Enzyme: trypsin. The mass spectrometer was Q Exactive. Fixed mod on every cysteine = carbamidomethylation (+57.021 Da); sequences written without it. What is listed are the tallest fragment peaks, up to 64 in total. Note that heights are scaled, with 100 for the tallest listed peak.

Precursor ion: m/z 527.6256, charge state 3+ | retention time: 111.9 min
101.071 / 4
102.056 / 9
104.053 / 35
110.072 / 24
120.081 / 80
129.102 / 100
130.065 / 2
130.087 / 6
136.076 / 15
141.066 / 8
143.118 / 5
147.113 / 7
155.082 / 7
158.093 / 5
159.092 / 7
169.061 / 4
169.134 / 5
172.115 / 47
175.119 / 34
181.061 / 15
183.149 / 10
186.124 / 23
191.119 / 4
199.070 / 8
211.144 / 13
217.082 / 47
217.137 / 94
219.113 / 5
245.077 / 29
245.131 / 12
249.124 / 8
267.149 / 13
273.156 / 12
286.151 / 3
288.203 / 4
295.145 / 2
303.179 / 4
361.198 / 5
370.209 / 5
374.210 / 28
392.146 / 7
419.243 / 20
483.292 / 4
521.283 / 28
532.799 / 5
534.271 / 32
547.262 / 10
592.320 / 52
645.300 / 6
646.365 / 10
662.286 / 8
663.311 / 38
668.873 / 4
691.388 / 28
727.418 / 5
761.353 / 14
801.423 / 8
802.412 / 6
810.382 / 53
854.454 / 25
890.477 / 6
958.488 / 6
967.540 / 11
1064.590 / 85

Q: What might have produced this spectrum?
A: MISGKPLYVAFAQR [0.99]

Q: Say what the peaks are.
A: 217.137 a2 | 1064.590 y9 | 120.081 F immonium | 592.320 y5 | 104.053 M immonium | 175.119 y1 | 374.210 internal PLY | 691.388 y6 | 521.283 y4 | 854.454 y7 | 186.124 internal GK | 136.076 Y immonium | 211.144 internal PL | 273.156 internal SGK | 245.131 b2 | 967.540 y8 | 183.149 internal PL-CO | 890.477 b8 | 532.799 y9(2+) | 727.418 b7 | 158.093 y1-NH3 | 370.209 internal SGKP | 219.113 internal AF | 303.179 y2 | 101.071 Q immonium | 668.873 y12(2+) | 191.119 internal AF-CO | 286.151 y2-NH3

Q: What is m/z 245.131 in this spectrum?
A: The annotation at m/z 245.131 is b2, which stands for the first 2 residues (MI), charge 1+.